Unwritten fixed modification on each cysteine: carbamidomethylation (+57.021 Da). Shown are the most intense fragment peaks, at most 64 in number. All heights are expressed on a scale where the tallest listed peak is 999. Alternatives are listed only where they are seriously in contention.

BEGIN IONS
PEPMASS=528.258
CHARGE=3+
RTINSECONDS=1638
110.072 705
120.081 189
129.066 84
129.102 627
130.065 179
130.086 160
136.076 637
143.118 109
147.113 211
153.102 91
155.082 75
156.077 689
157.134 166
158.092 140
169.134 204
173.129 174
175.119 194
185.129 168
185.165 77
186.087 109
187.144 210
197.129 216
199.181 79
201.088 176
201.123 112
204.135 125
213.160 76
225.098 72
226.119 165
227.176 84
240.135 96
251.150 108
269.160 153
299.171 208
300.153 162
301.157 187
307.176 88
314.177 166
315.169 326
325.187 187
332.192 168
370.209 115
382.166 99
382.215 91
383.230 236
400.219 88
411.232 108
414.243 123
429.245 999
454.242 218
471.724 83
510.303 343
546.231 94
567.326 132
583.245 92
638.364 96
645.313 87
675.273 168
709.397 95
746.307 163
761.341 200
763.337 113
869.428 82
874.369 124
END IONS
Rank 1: YSSHAEAQAAINALH (confidence 99%)
Modifications: none
Elemental formula: C68H103N21O23
Monoisotopic mass: 1581.7536 Da
Share of listed intensity explained: 31%
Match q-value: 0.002
Protein: CUGBP Elav-like family member 4 (CELF4, Q9BZC1)
Taxon: Homo sapiens
Neutral mass: 1581.752 Da
Termini: one end was not made by the enzyme
Order not shown by the fragments: Y1-A5, N12-A13
Assignments:
110.07: imm(H)
136.08: imm(Y)
156.08: y1
251.15: y2-18
269.16: y2
299.17: internal-AIN
370.21: internal-AAIN
454.24: y4
546.23: b5
567.33: y5
638.36: y6
675.27: b6
709.40: y7
746.31: b7
874.37: b8

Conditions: This sample is of Homo sapiens origin. Recorded for this sample: method: Orbitrap Fusion Lumos, label-free. Enzymatic digestion was performed using trypsin. Fragmentation was done with HCD.